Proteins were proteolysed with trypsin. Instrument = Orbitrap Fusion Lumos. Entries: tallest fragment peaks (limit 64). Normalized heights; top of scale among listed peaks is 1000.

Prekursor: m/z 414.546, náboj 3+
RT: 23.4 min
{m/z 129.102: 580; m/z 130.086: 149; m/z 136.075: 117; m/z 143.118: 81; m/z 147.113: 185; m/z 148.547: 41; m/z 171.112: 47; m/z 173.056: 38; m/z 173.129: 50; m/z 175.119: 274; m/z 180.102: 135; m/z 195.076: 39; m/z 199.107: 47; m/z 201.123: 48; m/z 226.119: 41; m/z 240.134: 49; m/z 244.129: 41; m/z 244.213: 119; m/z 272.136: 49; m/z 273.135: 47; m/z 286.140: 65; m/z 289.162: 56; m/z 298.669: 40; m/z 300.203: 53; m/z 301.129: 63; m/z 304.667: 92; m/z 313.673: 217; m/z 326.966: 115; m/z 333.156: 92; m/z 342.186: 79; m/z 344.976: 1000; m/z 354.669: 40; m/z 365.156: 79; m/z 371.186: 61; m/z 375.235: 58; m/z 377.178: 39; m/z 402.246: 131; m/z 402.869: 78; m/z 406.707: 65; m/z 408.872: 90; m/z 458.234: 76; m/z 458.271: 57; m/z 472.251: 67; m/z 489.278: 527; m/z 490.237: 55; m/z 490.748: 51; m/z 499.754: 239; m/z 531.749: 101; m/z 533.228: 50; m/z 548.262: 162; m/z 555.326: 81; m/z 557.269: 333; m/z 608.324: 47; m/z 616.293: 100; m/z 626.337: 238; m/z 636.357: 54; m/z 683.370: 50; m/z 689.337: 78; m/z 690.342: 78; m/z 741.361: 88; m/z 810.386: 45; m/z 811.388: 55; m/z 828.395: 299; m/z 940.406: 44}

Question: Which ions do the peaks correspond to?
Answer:
175.119,y1 +R
289.162,y2 +N
402.246,y3 +L
489.278,y4 +S
626.337,y5 +H
313.673,y5 2+
741.361,y6 +D
371.186,y6 2+
828.395,y7 +S
499.754,y9 2+ +GI
557.269,y10 2+ +D
244.129,b2 +KD
616.293,b6
377.178,b7 2+ +H
272.136,y2-NH3
472.251,y4-NH3
608.324,y5-H2O
304.667,y5-H2O 2+
810.386,y7-H2O
490.748,y9-H2O 2+
548.262,y10-H2O 2+
226.119,b2-H2O
199.107,b4-NH3 2+
408.872,parent-NH3 3+
143.118,internal GI-CO
171.112,internal GI
173.056,internal DG
173.129,internal IS-CO
201.123,internal IS
286.140,internal DGI

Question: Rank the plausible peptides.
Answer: KDGISDHSLNR
Conf.: high, 99%

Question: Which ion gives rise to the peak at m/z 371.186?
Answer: That peak, m/z 371.186, is y6 2+: the last 6 residues (DHSLNR), charge 2+.

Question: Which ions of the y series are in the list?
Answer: y1, y2, y3, y4, y5, y6, y7, y9 and y10.

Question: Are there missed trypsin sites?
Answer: Yes, 1: after K1.

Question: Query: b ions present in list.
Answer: b2, b6 and b7.